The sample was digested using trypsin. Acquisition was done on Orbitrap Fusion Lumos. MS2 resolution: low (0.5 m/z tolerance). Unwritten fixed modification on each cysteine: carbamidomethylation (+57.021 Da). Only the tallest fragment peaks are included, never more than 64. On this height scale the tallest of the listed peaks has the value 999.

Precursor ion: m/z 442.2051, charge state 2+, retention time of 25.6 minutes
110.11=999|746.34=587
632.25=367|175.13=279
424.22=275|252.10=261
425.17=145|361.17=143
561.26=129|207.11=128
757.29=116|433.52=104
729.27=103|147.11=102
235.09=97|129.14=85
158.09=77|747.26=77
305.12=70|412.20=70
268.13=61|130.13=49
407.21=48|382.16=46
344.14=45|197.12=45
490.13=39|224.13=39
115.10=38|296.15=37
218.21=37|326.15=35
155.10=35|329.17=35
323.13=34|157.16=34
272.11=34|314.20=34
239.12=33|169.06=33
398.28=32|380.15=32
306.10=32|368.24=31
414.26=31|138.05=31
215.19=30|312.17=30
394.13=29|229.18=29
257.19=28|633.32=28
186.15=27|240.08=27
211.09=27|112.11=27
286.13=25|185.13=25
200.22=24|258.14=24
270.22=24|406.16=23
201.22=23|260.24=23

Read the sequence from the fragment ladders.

Precursor record: m/z 442.2051 | charge 2+ | neutral mass 882.396 Da.

y series, C-terminal end first, starting from the mass of water plus a proton (19.018):
y1 175.13: +156.11 = R
y? 361.17: +186.04 = a mass that would fit W, or A + D, or E + G, or S + V
y? 490.13: +128.96 = E
y? 561.26: +71.13 = A
y? 632.25: +70.99 = A
y? 746.34: +114.09 = N
From the final y ion to the full peptide (MH+): 137.06 = H

b series read N-terminus first; origin at a proton (1.007):
b2 252.10: +251.09 = a mass that would fit H + N
b3 323.13: +71.03 = A
b4 394.13: +71.00 = A

The steps fix HNAAE<186.04>R, where a mass stands for residues that they leave open.

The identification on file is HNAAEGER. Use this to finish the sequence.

GE accounts for the 186.04 gap (calc. 186.064).
Calculated mass 882.394 Da; observed 882.396 Da.

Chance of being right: 0.99
Marked peaks: y7 at 746.34; y6 at 632.25; y1 at 175.13; b2 at 252.10; y3 at 361.17; y5 at 561.26; parent-H2O^2+ at 433.52; y7-NH3 at 729.27; b2-NH3 at 235.09; y1-NH3 at 158.09; y7 iso1 at 747.26; b3-H2O at 305.12; y3-NH3 at 344.14; y4 at 490.13; a2 at 224.13; b3 at 323.13; b4 at 394.13; y6 iso1 at 633.32; y2-H2O at 286.13